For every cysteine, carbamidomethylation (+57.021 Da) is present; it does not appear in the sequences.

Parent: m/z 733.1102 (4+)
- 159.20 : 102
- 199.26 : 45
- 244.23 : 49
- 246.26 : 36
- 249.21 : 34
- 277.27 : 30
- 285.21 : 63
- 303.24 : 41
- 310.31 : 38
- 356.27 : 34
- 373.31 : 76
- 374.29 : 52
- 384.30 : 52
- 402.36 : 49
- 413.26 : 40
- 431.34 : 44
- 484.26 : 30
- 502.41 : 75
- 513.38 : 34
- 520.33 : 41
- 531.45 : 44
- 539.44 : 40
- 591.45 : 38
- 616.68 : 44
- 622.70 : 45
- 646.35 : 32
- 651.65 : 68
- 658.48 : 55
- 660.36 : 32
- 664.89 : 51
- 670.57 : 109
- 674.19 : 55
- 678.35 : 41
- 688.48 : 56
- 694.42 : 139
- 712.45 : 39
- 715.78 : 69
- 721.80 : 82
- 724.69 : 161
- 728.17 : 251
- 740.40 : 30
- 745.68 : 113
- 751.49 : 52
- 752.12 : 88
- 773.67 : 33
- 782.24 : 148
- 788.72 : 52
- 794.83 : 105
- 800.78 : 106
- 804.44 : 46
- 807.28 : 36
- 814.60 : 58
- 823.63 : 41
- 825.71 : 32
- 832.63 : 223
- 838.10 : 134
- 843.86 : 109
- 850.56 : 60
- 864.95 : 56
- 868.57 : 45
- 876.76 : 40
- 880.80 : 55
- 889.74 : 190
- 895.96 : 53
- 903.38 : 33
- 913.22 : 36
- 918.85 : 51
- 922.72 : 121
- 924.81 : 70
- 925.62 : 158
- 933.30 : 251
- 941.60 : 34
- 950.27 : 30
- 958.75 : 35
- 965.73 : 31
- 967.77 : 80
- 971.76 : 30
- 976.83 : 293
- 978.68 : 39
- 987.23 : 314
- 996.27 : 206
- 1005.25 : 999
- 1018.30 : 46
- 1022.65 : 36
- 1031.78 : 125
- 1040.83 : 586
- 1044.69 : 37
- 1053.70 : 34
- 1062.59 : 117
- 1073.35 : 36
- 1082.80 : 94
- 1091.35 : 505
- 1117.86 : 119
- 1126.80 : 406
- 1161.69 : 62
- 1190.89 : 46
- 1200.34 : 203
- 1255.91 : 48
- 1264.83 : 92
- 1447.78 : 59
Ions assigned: 310.31 y2+ +YK; 539.44 y4+ +TK; 868.57 y7+ +SLE; 1062.59 y9+ +HG; 1161.69 y10+ +V; 1447.78 y13+ +TGK; 724.69 y13++; 782.24 y14++ +D; 832.63 y15++ +T; 889.74 y16++ +N; 933.30 y17++ +S; 976.83 y18++ +S; 1005.25 y19++ +G; 670.57 y19+++; 1040.83 y20++ +A; 694.42 y20+++; 1091.35 y21++ +T; 1126.80 y22++ +A; 1200.34 y23++ +F; 800.78 y23+++; 1264.83 y24++ +E; 843.86 y24+++; 159.20 b2+ +SA; 246.26 b3+ +S; 303.24 b4+ +G; 402.36 b5+ +V; 678.35 b7+ +EF; 967.77 y18-H2O++; 996.27 y19-H2O++; 285.21 b4-H2O+; 660.36 b7-H2O+; 903.38 b10-H2O+; 925.62 y8+ or b20-H2O++; 1031.78 b22++ or y20-H2O++
Top candidate: SASGVEFATAGSSNTDTGKVHGSLETKYK [near certain, 99%]
Modified residues: none
Formula: C124H197N35O47
Monoisotopic mass: 2928.4101 Da
Error: +0.5 ppm
From protein: Non-selective voltage-gated ion channel VDAC2 (VDAC2, A0A6J0TT98)
Protein's organism: Pogona vitticeps
Measured neutral mass: 2928.412 Da
Residues the ladder does not order: S1-A2, T17-K19, H21-G22, S23-E25, T26-K27, Y28-K29

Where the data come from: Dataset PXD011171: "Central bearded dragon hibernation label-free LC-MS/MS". Source organism: Pogona vitticeps. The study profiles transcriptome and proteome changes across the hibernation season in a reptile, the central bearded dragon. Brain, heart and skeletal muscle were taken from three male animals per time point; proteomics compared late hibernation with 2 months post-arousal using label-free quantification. Proteolytic enzyme: trypsin. MS used: Orbitrap Fusion Lumos. The fragment scans are low resolution (about ±0.5 m/z).